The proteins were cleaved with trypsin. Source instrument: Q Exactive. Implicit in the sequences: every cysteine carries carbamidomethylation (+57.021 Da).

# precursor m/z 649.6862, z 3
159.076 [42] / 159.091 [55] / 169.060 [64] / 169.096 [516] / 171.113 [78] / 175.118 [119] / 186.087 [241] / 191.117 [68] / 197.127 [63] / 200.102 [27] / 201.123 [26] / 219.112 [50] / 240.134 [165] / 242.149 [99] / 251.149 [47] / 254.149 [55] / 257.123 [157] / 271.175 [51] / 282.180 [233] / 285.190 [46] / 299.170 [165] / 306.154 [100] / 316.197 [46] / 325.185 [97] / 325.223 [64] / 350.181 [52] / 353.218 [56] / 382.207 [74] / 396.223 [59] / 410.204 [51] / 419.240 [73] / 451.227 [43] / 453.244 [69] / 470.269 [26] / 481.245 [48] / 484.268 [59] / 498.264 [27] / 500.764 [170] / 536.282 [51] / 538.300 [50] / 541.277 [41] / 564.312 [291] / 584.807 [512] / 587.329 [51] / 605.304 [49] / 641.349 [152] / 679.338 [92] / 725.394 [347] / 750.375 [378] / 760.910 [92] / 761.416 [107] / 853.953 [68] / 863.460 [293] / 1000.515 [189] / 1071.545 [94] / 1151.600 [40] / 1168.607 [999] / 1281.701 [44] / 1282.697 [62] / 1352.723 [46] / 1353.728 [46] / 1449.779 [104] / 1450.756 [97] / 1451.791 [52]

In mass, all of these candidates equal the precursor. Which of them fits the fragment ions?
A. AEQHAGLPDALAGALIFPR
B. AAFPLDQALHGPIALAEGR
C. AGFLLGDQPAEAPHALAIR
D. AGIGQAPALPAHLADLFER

Which one? D, AGIGQAPALPAHLADLFER. Matches among the b and y ions: 2 for A, 1 for B, 1 for C and 21 for D.

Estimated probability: 0.99
Matched peaks: {"169.10": "AP internal", "171.11": "GI internal", "175.12": "y1", "186.09": "GQ internal", "200.10": "QA internal", "240.13": "APA internal", "242.15": "b3", "251.15": "HL internal", "257.12": "GQA internal", "271.18": "a4", "282.18": "PAL internal", "299.17": "b4", "306.15": "PAH internal", "353.22": "APAL internal", "410.20": "b5-NH3", "419.24": "LPAH internal", "451.23": "y3", "470.27": "a6", "498.26": "b6", "500.76": "y8 2+", "536.28": "y9 2+", "564.31": "y4", "584.81": "y10 2+", "587.33": "PALPAH internal", "605.30": "PAHLAD internal", "641.35": "y11 2+", "679.34": "y5", "725.39": "y13 2+", "750.38": "y6", "760.91": "y14 2+", "761.42": "y14 2+ 13C", "863.46": "y7", "1000.52": "y8", "1071.55": "y9", "1168.61": "y10", "1281.70": "y11", "1282.70": "y11 13C", "1352.72": "y12", "1353.73": "y12 13C", "1449.78": "y13"}